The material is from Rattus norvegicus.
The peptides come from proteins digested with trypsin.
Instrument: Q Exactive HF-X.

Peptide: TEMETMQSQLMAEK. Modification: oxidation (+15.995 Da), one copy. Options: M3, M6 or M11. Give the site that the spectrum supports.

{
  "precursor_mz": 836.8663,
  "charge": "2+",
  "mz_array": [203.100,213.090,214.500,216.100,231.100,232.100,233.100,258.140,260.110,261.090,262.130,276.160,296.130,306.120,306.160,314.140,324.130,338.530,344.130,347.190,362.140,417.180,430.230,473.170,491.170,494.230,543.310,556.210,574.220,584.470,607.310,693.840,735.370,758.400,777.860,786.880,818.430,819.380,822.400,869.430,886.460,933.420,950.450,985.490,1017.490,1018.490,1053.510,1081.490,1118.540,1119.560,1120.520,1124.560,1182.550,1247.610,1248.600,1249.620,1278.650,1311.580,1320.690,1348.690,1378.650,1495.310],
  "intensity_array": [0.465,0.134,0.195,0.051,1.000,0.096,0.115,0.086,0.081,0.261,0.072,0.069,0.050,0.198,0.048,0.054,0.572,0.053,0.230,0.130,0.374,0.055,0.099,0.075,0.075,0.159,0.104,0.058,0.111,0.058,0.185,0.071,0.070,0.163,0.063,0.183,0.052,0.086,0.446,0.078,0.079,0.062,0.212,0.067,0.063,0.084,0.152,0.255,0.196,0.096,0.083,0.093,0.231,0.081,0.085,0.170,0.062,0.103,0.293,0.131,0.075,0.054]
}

The evidence from y_5 at 607.310, y_7 at 822.400 and y_8 at 950.450 fits M11 and not M6. M11 accounts for b_3 at 362.140, y_7 at 822.400 and y_9 at 1081.490, which M3 cannot do. The modified site is M11, giving TEMETMQSQLM(ox)AEK.

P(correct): 99%
Peak labels:
276.160: y_2
347.190: y_3
494.230: y_4
607.310: y_5
735.370: y_6
822.400: y_7
950.450: y_8
1081.490: y_9
1182.550: y_10
1311.580: y_11
231.100: b_2
362.140: b_3
258.140: y_2-H2O
430.230: y_4-CH4SO
543.310: y_5-CH4SO
758.400: y_7-CH4SO
886.460: y_8-CH4SO
933.420: y_8-NH3
213.090: b_2-H2O
344.130: b_3-H2O
473.170: b_4-H2O
574.220: b_5-H2O
203.100: a_2
261.090: internal-EM